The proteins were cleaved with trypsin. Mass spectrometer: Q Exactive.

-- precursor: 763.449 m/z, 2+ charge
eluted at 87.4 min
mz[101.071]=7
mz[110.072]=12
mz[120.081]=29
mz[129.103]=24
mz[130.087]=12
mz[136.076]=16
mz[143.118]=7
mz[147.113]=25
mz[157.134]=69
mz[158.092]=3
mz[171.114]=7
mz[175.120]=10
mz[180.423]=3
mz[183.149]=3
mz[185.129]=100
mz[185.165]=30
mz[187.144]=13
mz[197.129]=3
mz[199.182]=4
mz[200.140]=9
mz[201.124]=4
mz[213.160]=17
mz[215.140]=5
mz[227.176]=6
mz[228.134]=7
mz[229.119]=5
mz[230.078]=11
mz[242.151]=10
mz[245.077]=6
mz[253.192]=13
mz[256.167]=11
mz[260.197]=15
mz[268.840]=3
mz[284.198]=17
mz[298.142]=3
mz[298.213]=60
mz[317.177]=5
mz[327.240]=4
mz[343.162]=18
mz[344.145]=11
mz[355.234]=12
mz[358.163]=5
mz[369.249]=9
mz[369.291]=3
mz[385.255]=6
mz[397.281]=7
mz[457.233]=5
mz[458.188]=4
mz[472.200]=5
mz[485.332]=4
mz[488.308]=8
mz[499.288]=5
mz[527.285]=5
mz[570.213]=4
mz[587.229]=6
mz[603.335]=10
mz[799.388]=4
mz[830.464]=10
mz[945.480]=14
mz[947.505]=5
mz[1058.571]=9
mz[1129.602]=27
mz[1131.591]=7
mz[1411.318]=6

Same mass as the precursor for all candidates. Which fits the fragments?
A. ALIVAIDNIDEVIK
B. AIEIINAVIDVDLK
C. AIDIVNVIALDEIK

Best fit: A
Count the b and y ions that match: 11 for A, 3 for B and 3 for C.

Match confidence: very strong, 99%
Peak annotations: 129.103 y1-18; 130.087 y1-17; 143.118 int VA-28; 147.113 y1; 157.134 a2; 171.114 int VA; 185.129 b2; 185.165 int IV-28; 199.182 int LI-28; 200.140 int NI-28; 201.124 int ID-28; 213.160 int IV; 227.176 int LI; 228.134 int NI; 229.119 int ID; 230.078 int DN; 245.077 int DE; 260.197 y2; 284.198 int IVA; 298.213 b3; 343.162 int IDN; 344.145 int DEV; 358.163 int IDE; 397.281 b4; 458.188 int DNID; 472.200 int NIDE; 488.308 y4; 603.335 y5; 830.464 y7; 945.480 y8; 1058.571 y9; 1129.602 y10